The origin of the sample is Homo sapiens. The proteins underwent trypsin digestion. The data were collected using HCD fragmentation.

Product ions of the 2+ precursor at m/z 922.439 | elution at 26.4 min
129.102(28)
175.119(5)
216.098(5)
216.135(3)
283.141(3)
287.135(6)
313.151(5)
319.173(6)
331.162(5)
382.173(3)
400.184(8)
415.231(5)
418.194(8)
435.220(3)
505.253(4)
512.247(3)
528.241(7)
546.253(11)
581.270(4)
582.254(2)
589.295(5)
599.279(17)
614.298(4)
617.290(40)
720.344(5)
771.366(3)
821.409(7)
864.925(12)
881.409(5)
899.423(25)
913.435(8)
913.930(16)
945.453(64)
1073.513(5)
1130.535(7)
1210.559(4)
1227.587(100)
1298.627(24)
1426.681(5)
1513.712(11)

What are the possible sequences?
DSKSQAPGQPGASQWGSR (99%)

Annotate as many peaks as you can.
175.119 → y1
319.173 → y3
505.253 → y4
720.344 → y6
945.453 → y9
1073.513 → y10
1130.535 → y11
1227.587 → y12
614.298 → y12^2
1298.627 → y13
1426.681 → y14
1513.712 → y15
821.409 → y16^2
864.925 → y17^2
331.162 → b3
418.194 → b4
546.253 → b5
617.290 → b6
771.366 → b8
899.423 → b9
1210.559 → y12-NH3
313.151 → b3-H2O
400.184 → b4-H2O
528.241 → b5-H2O
599.279 → b6-H2O
881.409 → b9-H2O
589.295 → a6
913.435 → precursor-H2O^2
913.930 → precursor-NH3^2
216.098 → internal SQ
216.135 → internal SK
283.141 → internal PGQ
287.135 → internal SQA
415.231 → internal KSQA

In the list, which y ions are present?
y1, y3, y4, y6, y9, y10, y11, y12, y13, y14, y15, y16 and y17.